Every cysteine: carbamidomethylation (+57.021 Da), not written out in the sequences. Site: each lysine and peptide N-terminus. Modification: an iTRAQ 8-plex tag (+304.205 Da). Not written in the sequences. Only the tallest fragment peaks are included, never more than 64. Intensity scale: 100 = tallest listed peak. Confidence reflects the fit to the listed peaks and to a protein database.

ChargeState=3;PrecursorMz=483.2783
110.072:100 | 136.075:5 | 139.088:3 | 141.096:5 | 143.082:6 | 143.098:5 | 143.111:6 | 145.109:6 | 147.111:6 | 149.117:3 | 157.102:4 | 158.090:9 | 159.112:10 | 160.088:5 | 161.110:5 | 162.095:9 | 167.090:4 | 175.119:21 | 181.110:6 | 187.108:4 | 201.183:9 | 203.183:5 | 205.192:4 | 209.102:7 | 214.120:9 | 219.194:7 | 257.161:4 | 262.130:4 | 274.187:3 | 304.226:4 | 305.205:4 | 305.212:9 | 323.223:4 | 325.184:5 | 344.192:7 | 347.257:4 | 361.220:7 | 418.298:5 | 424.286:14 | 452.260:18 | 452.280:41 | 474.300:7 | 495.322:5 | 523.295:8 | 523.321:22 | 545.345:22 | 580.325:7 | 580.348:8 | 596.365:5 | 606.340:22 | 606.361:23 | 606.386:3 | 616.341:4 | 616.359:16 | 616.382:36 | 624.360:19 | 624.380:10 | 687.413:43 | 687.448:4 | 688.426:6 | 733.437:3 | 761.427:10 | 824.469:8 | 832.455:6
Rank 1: FATHAAALSVR
Chance of being right: 0.99
Mods: only the fixed ones
Molecular formula: C58[13C]7H106N19[15N]O17
Monoisotopic mass: 1446.8250 Da
Mass error: -8.2 ppm
Matched intensity: 70%
Cleavages seen: 10 of 10
Species: Felis catus
Fragment matches:
110.072 imm(H)
687.413 y7
452.280 b1
616.382 y6
606.361 b3-H2O
523.321 b2
545.345 y5
175.119 y1
624.360 b3
452.260 b6^2
424.286 a1
761.427 b4
159.112 SV-CO internal
214.120 AAA internal
305.212 tag ion
158.090 y1-NH3
824.469 y8
209.102 HA internal
344.192 y3-NH3
361.220 y3
474.300 y4
832.455 b5
143.082 AA internal
181.110 y3^2
495.322 a2
596.365 a3
257.161 y2-NH3
187.108 SV internal
274.187 y2

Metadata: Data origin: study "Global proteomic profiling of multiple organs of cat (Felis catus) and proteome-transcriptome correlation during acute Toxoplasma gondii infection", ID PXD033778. The sample material stems from Felis catus. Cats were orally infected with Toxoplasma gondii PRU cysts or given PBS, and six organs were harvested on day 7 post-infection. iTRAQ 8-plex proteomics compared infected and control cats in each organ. Sample conditions: time: 7 days post-infection. The protease here was trypsin. What were the spectra measured on? TripleTOF 5600.